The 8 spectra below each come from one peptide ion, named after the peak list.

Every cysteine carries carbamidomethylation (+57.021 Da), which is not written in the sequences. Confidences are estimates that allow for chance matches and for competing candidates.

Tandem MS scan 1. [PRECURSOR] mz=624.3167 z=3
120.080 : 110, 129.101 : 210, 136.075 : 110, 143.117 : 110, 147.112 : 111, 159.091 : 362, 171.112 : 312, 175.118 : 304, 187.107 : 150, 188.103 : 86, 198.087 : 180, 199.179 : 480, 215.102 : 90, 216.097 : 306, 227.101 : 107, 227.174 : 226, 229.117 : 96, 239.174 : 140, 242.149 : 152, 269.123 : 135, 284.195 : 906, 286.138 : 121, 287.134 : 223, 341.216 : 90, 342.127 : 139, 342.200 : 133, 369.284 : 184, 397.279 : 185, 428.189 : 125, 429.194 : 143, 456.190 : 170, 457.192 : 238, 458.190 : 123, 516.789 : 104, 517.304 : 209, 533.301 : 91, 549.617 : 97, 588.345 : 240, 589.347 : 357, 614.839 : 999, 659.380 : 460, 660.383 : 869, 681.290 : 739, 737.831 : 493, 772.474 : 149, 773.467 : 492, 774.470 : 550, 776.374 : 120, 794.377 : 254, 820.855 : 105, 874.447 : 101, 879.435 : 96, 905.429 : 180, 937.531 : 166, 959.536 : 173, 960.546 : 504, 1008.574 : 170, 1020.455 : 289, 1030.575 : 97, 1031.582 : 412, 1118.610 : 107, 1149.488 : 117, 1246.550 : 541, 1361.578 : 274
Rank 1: LGLIIDPEDEQDETKR
Confidence: very high, 99%
Modified residues: none
Calculated mass: 1869.9320 Da
Intensity explained: 33%
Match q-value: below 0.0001
Taxon: Caenorhabditis elegans
Residues whose order the peaks leave open: E10-D12, E13-K15
Peak identities:
120.080 : 110 ?, 129.101 : 210 ?, 136.075 : 110 ?, 143.117 : 110 a_2, 147.112 : 111 ?, 159.091 : 362 ?, 171.112 : 312 b_2, 175.118 : 304 y_1, 187.107 : 150 ?, 188.103 : 86 ?, 198.087 : 180 ?, 199.179 : 480 ?, 215.102 : 90 ?, 216.097 : 306 ?, 227.101 : 107 ?, 227.174 : 226 ?, 229.117 : 96 ?, 239.174 : 140 ?, 242.149 : 152 ?, 269.123 : 135 ?, 284.195 : 906 b_3, 286.138 : 121 ?, 287.134 : 223 ?, 341.216 : 90 ?, 342.127 : 139 DPE internal, 342.200 : 133 IID internal, 369.284 : 184 a_4, 397.279 : 185 b_4, 428.189 : 125 ?, 429.194 : 143 ?, 456.190 : 170 ?, 457.192 : 238 ?, 458.190 : 123 ?, 516.789 : 104 ?, 517.304 : 209 ?, 533.301 : 91 y_4, 549.617 : 97 ?, 588.345 : 240 ?, 589.347 : 357 ?, 614.839 : 999 ?, 659.380 : 460 ?, 660.383 : 869 ?, 681.290 : 739 y_11 2+, 737.831 : 493 y_12 2+, 772.474 : 149 ?, 773.467 : 492 ?, 774.470 : 550 ?, 776.374 : 120 ?, 794.377 : 254 y_13 2+, 820.855 : 105 ?, 874.447 : 101 ?, 879.435 : 96 y_15 2+, 905.429 : 180 y_7, 937.531 : 166 ?, 959.536 : 173 ?, 960.546 : 504 ?, 1008.574 : 170 ?, 1020.455 : 289 y_8, 1030.575 : 97 ?, 1031.582 : 412 ?, 1118.610 : 107 ?, 1149.488 : 117 y_9, 1246.550 : 541 y_10, 1361.578 : 274 y_11

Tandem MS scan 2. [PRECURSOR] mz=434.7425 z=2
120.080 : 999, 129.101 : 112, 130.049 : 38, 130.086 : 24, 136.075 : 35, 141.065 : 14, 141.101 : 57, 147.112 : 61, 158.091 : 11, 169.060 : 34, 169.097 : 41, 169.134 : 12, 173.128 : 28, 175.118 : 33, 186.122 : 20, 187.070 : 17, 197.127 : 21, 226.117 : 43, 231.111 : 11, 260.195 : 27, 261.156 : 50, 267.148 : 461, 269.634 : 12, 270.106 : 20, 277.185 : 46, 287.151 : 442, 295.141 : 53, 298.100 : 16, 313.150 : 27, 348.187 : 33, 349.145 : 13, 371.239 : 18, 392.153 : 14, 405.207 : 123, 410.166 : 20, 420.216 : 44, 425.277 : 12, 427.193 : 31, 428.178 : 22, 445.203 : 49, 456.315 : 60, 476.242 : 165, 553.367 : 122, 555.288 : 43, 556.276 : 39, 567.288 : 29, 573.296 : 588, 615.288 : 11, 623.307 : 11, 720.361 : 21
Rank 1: EGEPPVLK
Confidence: high, 90%
Modified residues: none
Calculated mass: 867.4702 Da
Intensity explained: 12%
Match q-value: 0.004
Taxon: Caenorhabditis elegans
Residues whose order the peaks leave open: E1-G2, P5-V6
Peak identities:
120.080 : 999 ?, 129.101 : 112 y_1-H2O, 130.049 : 38 ?, 130.086 : 24 y_1-NH3, 136.075 : 35 ?, 141.065 : 14 ?, 141.101 : 57 ?, 147.112 : 61 y_1, 158.091 : 11 ?, 169.060 : 34 b_2-H2O, 169.097 : 41 ?, 169.134 : 12 ?, 173.128 : 28 ?, 175.118 : 33 ?, 186.122 : 20 ?, 187.070 : 17 b_2, 197.127 : 21 ?, 226.117 : 43 ?, 231.111 : 11 ?, 260.195 : 27 y_2, 261.156 : 50 ?, 267.148 : 461 ?, 269.634 : 12 ?, 270.106 : 20 ?, 277.185 : 46 y_5 2+, 287.151 : 442 ?, 295.141 : 53 ?, 298.100 : 16 b_3-H2O, 313.150 : 27 ?, 348.187 : 33 ?, 349.145 : 13 ?, 371.239 : 18 ?, 392.153 : 14 ?, 405.207 : 123 ?, 410.166 : 20 ?, 420.216 : 44 ?, 425.277 : 12 ?, 427.193 : 31 ?, 428.178 : 22 ?, 445.203 : 49 ?, 456.315 : 60 y_4, 476.242 : 165 ?, 553.367 : 122 y_5, 555.288 : 43 ?, 556.276 : 39 ?, 567.288 : 29 ?, 573.296 : 588 ?, 615.288 : 11 ?, 623.307 : 11 ?, 720.361 : 21 ?

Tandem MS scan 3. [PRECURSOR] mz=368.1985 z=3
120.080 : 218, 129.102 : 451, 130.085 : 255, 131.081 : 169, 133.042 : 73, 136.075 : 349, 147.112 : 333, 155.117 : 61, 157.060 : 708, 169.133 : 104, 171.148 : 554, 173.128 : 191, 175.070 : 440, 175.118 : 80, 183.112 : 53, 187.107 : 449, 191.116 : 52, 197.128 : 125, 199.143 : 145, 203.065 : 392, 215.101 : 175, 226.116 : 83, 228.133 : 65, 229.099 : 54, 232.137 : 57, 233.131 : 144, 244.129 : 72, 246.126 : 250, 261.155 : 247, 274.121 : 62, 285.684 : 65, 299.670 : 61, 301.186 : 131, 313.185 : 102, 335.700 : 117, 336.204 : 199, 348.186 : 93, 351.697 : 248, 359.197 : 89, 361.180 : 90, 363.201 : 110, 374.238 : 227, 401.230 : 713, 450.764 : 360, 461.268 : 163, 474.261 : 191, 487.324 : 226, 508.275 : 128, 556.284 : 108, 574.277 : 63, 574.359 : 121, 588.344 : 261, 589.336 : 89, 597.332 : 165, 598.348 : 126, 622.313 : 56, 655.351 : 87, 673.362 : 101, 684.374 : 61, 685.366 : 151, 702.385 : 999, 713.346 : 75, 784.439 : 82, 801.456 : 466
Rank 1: SDVVNIRGDK
Confidence: very high, 99%
Modified residues: none
Calculated mass: 1101.5778 Da
Intensity explained: 43%
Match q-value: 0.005
Taxon: Caenorhabditis elegans
Residues whose order the peaks leave open: I6-D9
Peak identities:
120.080 : 218 ?, 129.102 : 451 y_1-H2O, 130.085 : 255 y_1-NH3, 131.081 : 169 ?, 133.042 : 73 ?, 136.075 : 349 ?, 147.112 : 333 y_1, 155.117 : 61 ?, 157.060 : 708 ?, 169.133 : 104 ?, 171.148 : 554 ?, 173.128 : 191 ?, 175.070 : 440 a_2, 175.118 : 80 ?, 183.112 : 53 ?, 187.107 : 449 ?, 191.116 : 52 ?, 197.128 : 125 ?, 199.143 : 145 ?, 203.065 : 392 b_2, 215.101 : 175 ?, 226.116 : 83 ?, 228.133 : 65 ?, 229.099 : 54 ?, 232.137 : 57 ?, 233.131 : 144 ?, 244.129 : 72 y_2-H2O, 246.126 : 250 ?, 261.155 : 247 ?, 274.121 : 62 ?, 285.684 : 65 ?, 299.670 : 61 ?, 301.186 : 131 ?, 313.185 : 102 VVN internal, 335.700 : 117 ?, 336.204 : 199 ?, 348.186 : 93 ?, 351.697 : 248 y_6 2+, 359.197 : 89 ?, 361.180 : 90 ?, 363.201 : 110 ?, 374.238 : 227 ?, 401.230 : 713 y_7 2+, 450.764 : 360 y_8 2+, 461.268 : 163 ?, 474.261 : 191 ?, 487.324 : 226 ?, 508.275 : 128 y_9 2+, 556.284 : 108 ?, 574.277 : 63 ?, 574.359 : 121 ?, 588.344 : 261 y_5, 589.336 : 89 ?, 597.332 : 165 ?, 598.348 : 126 ?, 622.313 : 56 ?, 655.351 : 87 ?, 673.362 : 101 ?, 684.374 : 61 y_6-H2O, 685.366 : 151 y_6-NH3, 702.385 : 999 y_6, 713.346 : 75 ?, 784.439 : 82 ?, 801.456 : 466 y_7

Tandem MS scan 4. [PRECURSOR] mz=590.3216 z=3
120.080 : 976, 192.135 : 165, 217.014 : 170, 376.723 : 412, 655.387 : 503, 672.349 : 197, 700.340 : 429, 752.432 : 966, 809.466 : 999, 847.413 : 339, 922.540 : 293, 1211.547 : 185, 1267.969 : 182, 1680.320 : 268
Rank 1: CAQAGLVFIGPPAQAIR
Confidence: high, 90%
Modified residues: only the fixed ones
Calculated mass: 1767.9454 Da
Intensity explained: 84%
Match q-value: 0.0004
Taxon: Caenorhabditis elegans
Residues whose order the peaks leave open: C1-V7, P12-R17
Peak identities:
120.080 : 976 F immonium, 192.135 : 165 ?, 217.014 : 170 ?, 376.723 : 412 y_7 2+, 655.387 : 503 y_6, 672.349 : 197 a_7, 700.340 : 429 b_7, 752.432 : 966 y_7, 809.466 : 999 y_8, 847.413 : 339 b_8, 922.540 : 293 y_9, 1211.547 : 185 ?, 1267.969 : 182 ?, 1680.320 : 268 ?

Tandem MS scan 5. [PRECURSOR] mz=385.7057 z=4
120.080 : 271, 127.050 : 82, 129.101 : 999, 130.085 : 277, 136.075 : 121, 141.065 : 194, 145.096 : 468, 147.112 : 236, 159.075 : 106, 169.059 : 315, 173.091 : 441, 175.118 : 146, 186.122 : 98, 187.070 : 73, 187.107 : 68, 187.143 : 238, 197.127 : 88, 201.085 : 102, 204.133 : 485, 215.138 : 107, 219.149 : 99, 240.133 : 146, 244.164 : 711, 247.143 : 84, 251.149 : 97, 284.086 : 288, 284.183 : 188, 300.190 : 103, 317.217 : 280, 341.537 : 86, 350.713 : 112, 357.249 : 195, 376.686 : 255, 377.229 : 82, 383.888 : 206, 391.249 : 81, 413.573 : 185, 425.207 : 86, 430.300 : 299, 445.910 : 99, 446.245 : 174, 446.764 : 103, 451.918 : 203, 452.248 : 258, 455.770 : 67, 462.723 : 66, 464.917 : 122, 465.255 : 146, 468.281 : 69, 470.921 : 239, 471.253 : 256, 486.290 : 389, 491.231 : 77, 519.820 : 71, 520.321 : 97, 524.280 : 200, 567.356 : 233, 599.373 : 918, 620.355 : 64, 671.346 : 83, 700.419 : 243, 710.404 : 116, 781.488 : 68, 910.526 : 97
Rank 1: EGDAEKETIHLLGK
Confidence: very high, 99%
Modified residues: none
Calculated mass: 1538.7940 Da
Intensity explained: 42%
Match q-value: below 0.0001
Taxon: Caenorhabditis elegans
Residues whose order the peaks leave open: A4-E5, T8-I9
Peak identities:
120.080 : 271 ?, 127.050 : 82 ?, 129.101 : 999 y_1-H2O, 130.085 : 277 y_1-NH3, 136.075 : 121 ?, 141.065 : 194 ?, 145.096 : 468 ?, 147.112 : 236 y_1, 159.075 : 106 a_2, 169.059 : 315 b_2-H2O, 173.091 : 441 ?, 175.118 : 146 ?, 186.122 : 98 y_2-H2O, 187.070 : 73 b_2, 187.107 : 68 y_2-NH3, 187.143 : 238 ?, 197.127 : 88 ?, 201.085 : 102 ?, 204.133 : 485 y_2, 215.138 : 107 ?, 219.149 : 99 ?, 240.133 : 146 ?, 244.164 : 711 ?, 247.143 : 84 ?, 251.149 : 97 ?, 284.086 : 288 b_3-H2O, 284.183 : 188 y_5 2+, 300.190 : 103 y_3-NH3, 317.217 : 280 y_3, 341.537 : 86 ?, 350.713 : 112 ?, 357.249 : 195 ?, 376.686 : 255 ?, 377.229 : 82 ?, 383.888 : 206 ?, 391.249 : 81 y_7 2+, 413.573 : 185 y_11 3+, 425.207 : 86 ?, 430.300 : 299 y_4, 445.910 : 99 ?, 446.245 : 174 ?, 446.764 : 103 y_8-H2O 2+, 451.918 : 203 y_12 3+, 452.248 : 258 ?, 455.770 : 67 y_8 2+, 462.723 : 66 ?, 464.917 : 122 ?, 465.255 : 146 ?, 468.281 : 69 ?, 470.921 : 239 y_13 3+, 471.253 : 256 y_13 3+ 13C, 486.290 : 389 ?, 491.231 : 77 ?, 519.820 : 71 y_9 2+, 520.321 : 97 ?, 524.280 : 200 ?, 567.356 : 233 y_5, 599.373 : 918 ?, 620.355 : 64 ?, 671.346 : 83 ?, 700.419 : 243 ?, 710.404 : 116 ?, 781.488 : 68 y_7, 910.526 : 97 y_8

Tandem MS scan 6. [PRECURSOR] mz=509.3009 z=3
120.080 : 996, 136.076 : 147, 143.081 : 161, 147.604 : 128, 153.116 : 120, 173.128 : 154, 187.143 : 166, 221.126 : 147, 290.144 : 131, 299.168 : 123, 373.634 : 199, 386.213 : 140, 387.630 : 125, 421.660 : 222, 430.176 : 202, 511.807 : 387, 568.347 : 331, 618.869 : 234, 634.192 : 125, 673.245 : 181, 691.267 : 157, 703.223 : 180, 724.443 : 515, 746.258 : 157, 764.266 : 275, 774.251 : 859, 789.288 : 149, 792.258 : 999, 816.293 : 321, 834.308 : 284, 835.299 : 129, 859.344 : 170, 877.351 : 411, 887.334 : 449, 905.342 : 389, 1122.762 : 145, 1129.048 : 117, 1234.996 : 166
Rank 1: AAFTIANLPIKPNR
Confidence: high, 90%
Modified residues: none
Calculated mass: 1524.8776 Da
Intensity explained: 28%
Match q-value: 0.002
Taxon: Caenorhabditis elegans
Residues whose order the peaks leave open: A6-L8, P9-K11, P12-R14
Peak identities:
120.080 : 996 F immonium, 136.076 : 147 ?, 143.081 : 161 b_2, 147.604 : 128 ?, 153.116 : 120 ?, 173.128 : 154 ?, 187.143 : 166 ?, 221.126 : 147 ?, 290.144 : 131 ?, 299.168 : 123 IAN internal, 373.634 : 199 ?, 386.213 : 140 y_3, 387.630 : 125 ?, 421.660 : 222 ?, 430.176 : 202 ?, 511.807 : 387 y_9 2+, 568.347 : 331 y_10 2+, 618.869 : 234 y_11 2+, 634.192 : 125 ?, 673.245 : 181 ?, 691.267 : 157 ?, 703.223 : 180 ?, 724.443 : 515 y_6, 746.258 : 157 ?, 764.266 : 275 ?, 774.251 : 859 ?, 789.288 : 149 ?, 792.258 : 999 ?, 816.293 : 321 ?, 834.308 : 284 ?, 835.299 : 129 ?, 859.344 : 170 ?, 877.351 : 411 ?, 887.334 : 449 ?, 905.342 : 389 ?, 1122.762 : 145 ?, 1129.048 : 117 ?, 1234.996 : 166 ?

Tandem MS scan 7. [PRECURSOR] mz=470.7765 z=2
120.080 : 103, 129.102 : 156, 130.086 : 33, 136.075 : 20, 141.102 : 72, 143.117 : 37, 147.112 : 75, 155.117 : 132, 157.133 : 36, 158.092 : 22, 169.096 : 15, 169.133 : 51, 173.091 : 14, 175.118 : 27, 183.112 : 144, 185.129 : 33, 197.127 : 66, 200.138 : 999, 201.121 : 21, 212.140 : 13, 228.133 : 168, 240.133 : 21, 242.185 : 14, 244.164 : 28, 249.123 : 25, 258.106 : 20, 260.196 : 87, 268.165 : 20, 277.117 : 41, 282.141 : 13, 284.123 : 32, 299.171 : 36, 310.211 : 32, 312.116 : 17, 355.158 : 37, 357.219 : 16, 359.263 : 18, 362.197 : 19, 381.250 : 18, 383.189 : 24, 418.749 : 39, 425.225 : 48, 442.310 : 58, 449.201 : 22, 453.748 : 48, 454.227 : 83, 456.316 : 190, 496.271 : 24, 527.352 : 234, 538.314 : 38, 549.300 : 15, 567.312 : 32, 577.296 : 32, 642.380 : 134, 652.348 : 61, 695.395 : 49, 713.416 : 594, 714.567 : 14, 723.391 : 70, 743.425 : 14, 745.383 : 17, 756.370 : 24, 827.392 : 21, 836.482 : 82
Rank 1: NIADAPVLK
Confidence: very high, 99%
Modified residues: none
Calculated mass: 939.5389 Da
Intensity explained: 68%
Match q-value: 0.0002
Taxon: Caenorhabditis elegans
Residues whose order the peaks leave open: N1-I2
Peak identities:
120.080 : 103 ?, 129.102 : 156 y_1-H2O, 130.086 : 33 y_1-NH3, 136.075 : 20 ?, 141.102 : 72 AP-CO internal, 143.117 : 37 ?, 147.112 : 75 y_1, 155.117 : 132 ?, 157.133 : 36 IA-CO internal, 158.092 : 22 ?, 169.096 : 15 AP internal, 169.133 : 51 PV-CO internal, 173.091 : 14 ?, 175.118 : 27 ?, 183.112 : 144 ?, 185.129 : 33 IA internal, 197.127 : 66 PV internal, 200.138 : 999 a_2, 201.121 : 21 ?, 212.140 : 13 ?, 228.133 : 168 b_2, 240.133 : 21 ?, 242.185 : 14 y_2-H2O, 244.164 : 28 ?, 249.123 : 25 ?, 258.106 : 20 ADA internal, 260.196 : 87 y_2, 268.165 : 20 APV internal, 277.117 : 41 ?, 282.141 : 13 b_3-NH3, 284.123 : 32 DAP internal, 299.171 : 36 b_3, 310.211 : 32 PVL internal, 312.116 : 17 ?, 355.158 : 37 ADAP internal, 357.219 : 16 ?, 359.263 : 18 y_3, 362.197 : 19 ?, 381.250 : 18 APVL internal, 383.189 : 24 DAPV internal, 418.749 : 39 ?, 425.225 : 48 ?, 442.310 : 58 ?, 449.201 : 22 ?, 453.748 : 48 ?, 454.227 : 83 ?, 456.316 : 190 y_4, 496.271 : 24 ?, 527.352 : 234 y_5, 538.314 : 38 ?, 549.300 : 15 ?, 567.312 : 32 ?, 577.296 : 32 ?, 642.380 : 134 y_6, 652.348 : 61 ?, 695.395 : 49 ?, 713.416 : 594 y_7, 714.567 : 14 ?, 723.391 : 70 ?, 743.425 : 14 ?, 745.383 : 17 ?, 756.370 : 24 ?, 827.392 : 21 ?, 836.482 : 82 ?

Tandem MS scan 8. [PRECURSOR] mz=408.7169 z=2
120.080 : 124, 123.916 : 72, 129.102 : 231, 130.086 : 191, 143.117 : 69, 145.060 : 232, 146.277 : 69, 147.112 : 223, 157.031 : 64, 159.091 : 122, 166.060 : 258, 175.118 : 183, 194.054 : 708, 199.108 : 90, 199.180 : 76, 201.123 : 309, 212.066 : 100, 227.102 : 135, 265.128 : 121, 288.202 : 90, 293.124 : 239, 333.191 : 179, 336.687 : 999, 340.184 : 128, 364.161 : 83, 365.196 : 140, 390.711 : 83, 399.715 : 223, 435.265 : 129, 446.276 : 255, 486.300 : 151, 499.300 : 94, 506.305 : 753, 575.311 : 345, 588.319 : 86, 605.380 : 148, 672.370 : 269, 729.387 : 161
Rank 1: SGPELWK
Confidence: very high, 99%
Modified residues: none
Calculated mass: 815.4178 Da
Intensity explained: 49%
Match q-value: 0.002
Taxon: Caenorhabditis elegans
Residues whose order the peaks leave open: none
Peak identities:
120.080 : 124 ?, 123.916 : 72 ?, 129.102 : 231 y_1-H2O, 130.086 : 191 y_1-NH3, 143.117 : 69 ?, 145.060 : 232 b_2, 146.277 : 69 ?, 147.112 : 223 y_1, 157.031 : 64 ?, 159.091 : 122 W immonium, 166.060 : 258 ?, 175.118 : 183 ?, 194.054 : 708 ?, 199.108 : 90 PE-CO internal, 199.180 : 76 ?, 201.123 : 309 ?, 212.066 : 100 ?, 227.102 : 135 PE internal, 265.128 : 121 ?, 288.202 : 90 ?, 293.124 : 239 ?, 333.191 : 179 y_2, 336.687 : 999 y_5 2+, 340.184 : 128 PEL internal, 364.161 : 83 ?, 365.196 : 140 y_6 2+, 390.711 : 83 ?, 399.715 : 223 precursor-H2O 2+, 435.265 : 129 ?, 446.276 : 255 y_3, 486.300 : 151 ?, 499.300 : 94 ?, 506.305 : 753 ?, 575.311 : 345 y_4, 588.319 : 86 ?, 605.380 : 148 ?, 672.370 : 269 y_5, 729.387 : 161 y_6

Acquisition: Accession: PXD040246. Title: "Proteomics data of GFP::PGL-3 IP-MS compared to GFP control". Material from Caenorhabditis elegans was analysed. Experimental condition: material: embryos; treatment: heat stress (26 °C); extract: GFP-Trap immunoprecipitation. The digest was prepared with trypsin. Fragmentation by HCD; spectra measured on Orbitrap Exploris 480.